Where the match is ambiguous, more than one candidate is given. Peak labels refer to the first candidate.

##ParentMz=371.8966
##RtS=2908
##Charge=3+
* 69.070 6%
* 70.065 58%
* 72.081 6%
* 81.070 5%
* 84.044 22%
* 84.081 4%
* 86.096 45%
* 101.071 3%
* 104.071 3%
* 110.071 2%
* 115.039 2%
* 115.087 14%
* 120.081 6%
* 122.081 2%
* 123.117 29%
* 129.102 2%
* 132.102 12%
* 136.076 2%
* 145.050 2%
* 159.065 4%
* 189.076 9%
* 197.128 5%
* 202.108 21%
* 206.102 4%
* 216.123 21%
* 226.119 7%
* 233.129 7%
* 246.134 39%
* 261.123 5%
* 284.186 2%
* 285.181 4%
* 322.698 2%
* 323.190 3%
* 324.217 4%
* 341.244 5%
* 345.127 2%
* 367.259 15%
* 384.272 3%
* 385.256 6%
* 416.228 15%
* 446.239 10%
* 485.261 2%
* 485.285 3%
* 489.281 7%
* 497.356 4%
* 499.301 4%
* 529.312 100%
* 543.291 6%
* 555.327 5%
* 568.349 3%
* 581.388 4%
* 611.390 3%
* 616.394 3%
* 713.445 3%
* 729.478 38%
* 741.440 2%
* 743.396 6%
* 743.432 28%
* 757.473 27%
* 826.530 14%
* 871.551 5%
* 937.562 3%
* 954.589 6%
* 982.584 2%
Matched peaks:
ion	m/z
y1	132.102
b3	384.272
b5++	322.698
b6	757.473
b8	982.584
b2-NH3++	120.081
a6	729.478
a8	954.589
immonium P	70.065
immonium V	72.081
immonium Q-NH3	84.044
immonium K-NH3	84.081
immonium L/I	86.096
immonium Q	101.071
immonium Y	136.076
Sequences that fit:
* RVKPYLPQI	0.40
* something else	0.60
Precursor neutral mass: 1112.668 Da

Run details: The study's record names Homo sapiens and Human immunodeficiency virus 1. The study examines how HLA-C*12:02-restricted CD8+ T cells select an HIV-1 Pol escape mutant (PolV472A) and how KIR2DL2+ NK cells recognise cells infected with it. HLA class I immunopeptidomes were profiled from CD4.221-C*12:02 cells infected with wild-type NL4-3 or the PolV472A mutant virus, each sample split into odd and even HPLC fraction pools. Sample conditions: strain: CD4.221-C*12:02; material: B lymphoblastoid cells; treatment: HIV-1 NL4-3 PolV472A infection; genotype: virus Pol V472A mutant; time: 3 days post infection; extract: HLA class I peptides (W6/32 immunoprecipitation); fraction: even fraction pool. Undigested sample; no protease applied. Acquisition was done on Q Exactive HF.